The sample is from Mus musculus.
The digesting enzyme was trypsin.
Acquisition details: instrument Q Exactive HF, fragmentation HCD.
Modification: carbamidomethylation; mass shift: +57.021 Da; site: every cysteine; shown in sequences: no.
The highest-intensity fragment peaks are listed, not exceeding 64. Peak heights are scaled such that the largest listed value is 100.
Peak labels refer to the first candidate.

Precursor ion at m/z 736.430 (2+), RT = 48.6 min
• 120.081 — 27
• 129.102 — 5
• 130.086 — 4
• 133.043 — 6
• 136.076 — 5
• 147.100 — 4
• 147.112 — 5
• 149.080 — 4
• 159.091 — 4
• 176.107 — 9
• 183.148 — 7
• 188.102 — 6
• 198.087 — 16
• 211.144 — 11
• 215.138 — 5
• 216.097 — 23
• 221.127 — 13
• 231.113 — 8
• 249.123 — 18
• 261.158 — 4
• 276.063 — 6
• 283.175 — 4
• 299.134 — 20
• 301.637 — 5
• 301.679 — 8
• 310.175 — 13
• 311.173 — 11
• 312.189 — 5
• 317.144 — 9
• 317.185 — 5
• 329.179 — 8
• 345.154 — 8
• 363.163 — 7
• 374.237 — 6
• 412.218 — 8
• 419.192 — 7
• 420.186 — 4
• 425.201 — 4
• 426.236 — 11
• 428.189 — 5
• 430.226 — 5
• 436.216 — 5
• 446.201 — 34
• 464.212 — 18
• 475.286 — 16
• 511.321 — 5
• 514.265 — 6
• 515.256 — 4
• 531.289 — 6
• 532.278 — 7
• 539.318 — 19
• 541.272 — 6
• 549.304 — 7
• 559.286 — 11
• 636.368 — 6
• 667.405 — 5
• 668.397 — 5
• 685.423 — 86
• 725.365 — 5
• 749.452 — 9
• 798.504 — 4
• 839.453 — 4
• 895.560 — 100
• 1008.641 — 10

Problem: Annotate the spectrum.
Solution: 147.112 -> y1 +K; 374.237 -> y3 +NI; 475.286 -> y4 +T; 685.423 -> y6 +PL; 798.504 -> y7 +I; 895.560 -> y8 +P; 1008.641 -> y9 +L; 249.123 -> b2 +FT; 363.163 -> b3 +N; 464.212 -> b4 +T; 129.102 -> y1-H2O; 130.086 -> y1-NH3; 667.405 -> y6-H2O; 668.397 -> y6-NH3; 231.113 -> b2-H2O; 345.154 -> b3-H2O; 446.201 -> b4-H2O; 559.286 -> b5-H2O; 221.127 -> a2; 436.216 -> a4; 183.148 -> internal-LP-CO; 188.102 -> internal-TN-CO; 198.087 -> internal-TN-H2O; 211.144 -> internal-LP; 215.138 -> internal-TL; 216.097 -> internal-TN; 299.134 -> internal-TNT-H2O; 311.173 -> internal-NTL-H2O; 312.189 -> internal-TLP; 317.144 -> internal-TNT; 329.179 -> internal-NTL; 426.236 -> internal-NTLP; 430.226 -> internal-TNTL; 539.318 -> internal-PLTNI; 636.368 -> internal-PIPLTN; 120.081 -> imm(F)

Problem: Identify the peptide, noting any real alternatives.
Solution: {"FTNTLPIPLTNIK": "near certain"}

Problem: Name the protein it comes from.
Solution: Protein-glutamine gamma-glutamyltransferase 4 (Tgm4, Q8BZH1), residues 595 to 607.

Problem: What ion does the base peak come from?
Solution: At m/z 895.560: y8, corresponding to the last 8 residues (PIPLTNIK), charge 1+.

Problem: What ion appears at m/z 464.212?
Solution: The peak at m/z 464.212 is assigned to b4, which represents the first 4 residues (FTNT), charge 1+.

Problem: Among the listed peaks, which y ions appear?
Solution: y1, y3, y4, y6, y7, y8 and y9.